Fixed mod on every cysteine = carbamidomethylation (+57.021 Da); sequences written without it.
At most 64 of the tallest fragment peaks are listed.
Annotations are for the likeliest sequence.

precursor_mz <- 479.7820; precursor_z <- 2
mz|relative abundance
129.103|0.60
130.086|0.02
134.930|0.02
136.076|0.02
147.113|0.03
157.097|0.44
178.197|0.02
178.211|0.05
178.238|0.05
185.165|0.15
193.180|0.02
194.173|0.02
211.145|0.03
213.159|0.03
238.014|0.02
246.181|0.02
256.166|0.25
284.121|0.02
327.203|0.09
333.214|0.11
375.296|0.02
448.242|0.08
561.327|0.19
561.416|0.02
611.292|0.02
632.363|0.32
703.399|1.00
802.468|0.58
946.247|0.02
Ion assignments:
129.103,a1+
130.086,y1-NH3+
147.113,y1+
157.097,b1+
246.181,y2+
256.166,b2+
327.203,b3+
333.214,y3+
448.242,y4+
561.327,y5+
632.363,y6+
703.399,y7+
802.468,y8+
Top hit: (+43.01)-IVAALDSVK (prob. 0.85)
Chemical formula: C42H75N11O14; Error: -0.1 ppm; Explained intensity: 87%; Bonds covered: 8 of 8; Precursor neutral mass: 957.549 Da

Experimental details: Organisms in this study: Spodoptera frugiperda and Trichoplusia ni. Conditions of this sample: strain: High Five; material: cells; extract: tryptic peptides, high pH reversed-phase prefractionated; method: MaxQuant Andromeda peak list, HCD FTMS. Peptides were produced with trypsin as the protease. The software merged each recognised isotope cluster into one peak at charge 1.